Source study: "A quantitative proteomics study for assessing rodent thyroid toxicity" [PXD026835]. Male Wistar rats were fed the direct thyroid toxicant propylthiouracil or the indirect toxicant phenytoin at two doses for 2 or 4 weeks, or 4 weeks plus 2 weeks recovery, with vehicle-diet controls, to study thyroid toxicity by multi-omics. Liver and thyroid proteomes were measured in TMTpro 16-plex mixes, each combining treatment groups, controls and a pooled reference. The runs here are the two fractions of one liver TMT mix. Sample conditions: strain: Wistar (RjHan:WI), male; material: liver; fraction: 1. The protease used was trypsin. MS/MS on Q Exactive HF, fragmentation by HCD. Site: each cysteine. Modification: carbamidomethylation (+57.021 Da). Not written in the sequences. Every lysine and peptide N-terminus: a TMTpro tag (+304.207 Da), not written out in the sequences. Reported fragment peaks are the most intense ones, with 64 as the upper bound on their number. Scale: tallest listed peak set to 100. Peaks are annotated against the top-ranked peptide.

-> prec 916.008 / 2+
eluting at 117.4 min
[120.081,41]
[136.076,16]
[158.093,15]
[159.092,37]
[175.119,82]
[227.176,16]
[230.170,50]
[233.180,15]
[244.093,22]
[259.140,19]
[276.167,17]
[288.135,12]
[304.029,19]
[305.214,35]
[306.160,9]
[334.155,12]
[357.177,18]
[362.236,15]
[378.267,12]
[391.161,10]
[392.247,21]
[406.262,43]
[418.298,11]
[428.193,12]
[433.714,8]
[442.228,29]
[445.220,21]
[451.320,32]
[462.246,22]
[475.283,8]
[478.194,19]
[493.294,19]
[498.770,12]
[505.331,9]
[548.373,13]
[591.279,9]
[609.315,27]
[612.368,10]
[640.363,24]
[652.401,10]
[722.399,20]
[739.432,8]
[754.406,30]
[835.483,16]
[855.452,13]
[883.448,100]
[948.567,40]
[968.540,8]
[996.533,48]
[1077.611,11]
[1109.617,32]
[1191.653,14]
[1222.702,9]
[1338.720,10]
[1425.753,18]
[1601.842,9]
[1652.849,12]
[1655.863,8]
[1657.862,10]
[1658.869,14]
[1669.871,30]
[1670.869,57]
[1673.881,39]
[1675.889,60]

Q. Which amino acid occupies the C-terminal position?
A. Arginine (R).

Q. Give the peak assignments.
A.
m/z 175.119: y1
m/z 276.167: y2
m/z 462.246: y3
m/z 609.315: y4
m/z 722.399: y5
m/z 835.483: y6
m/z 948.567: y7
m/z 1077.611: y8
m/z 1191.653: y9
m/z 1338.720: y10
m/z 1425.753: y11
m/z 406.262: b1
m/z 493.294: b2
m/z 640.363: b3
m/z 754.406: b4
m/z 883.448: b5
m/z 996.533: b6
m/z 1109.617: b7
m/z 1222.702: b8
m/z 158.093: y1-NH3
m/z 259.140: y2-NH3
m/z 445.220: y3-NH3
m/z 475.283: b2-H2O
m/z 378.267: a1
m/z 612.368: a3
m/z 855.452: a5
m/z 968.540: a6
m/z 227.176: internal IL
m/z 244.093: internal NE
m/z 288.135: internal WT
m/z 306.160: internal FW-CO
m/z 334.155: internal FW
m/z 357.177: internal NEI
m/z 391.161: internal FNE
m/z 478.194: internal SFNE
m/z 120.081: immonium F
m/z 159.092: immonium W
m/z 305.214: intact tag

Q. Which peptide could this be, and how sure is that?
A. TSFNEILLFWTR, 99%

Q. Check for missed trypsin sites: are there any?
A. It has none.

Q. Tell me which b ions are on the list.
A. b1, b2, b3, b4, b5, b6, b7 and b8.

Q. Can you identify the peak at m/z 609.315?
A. m/z 609.315 corresponds to y4, i.e. the last 4 residues (FWTR), charge 1+.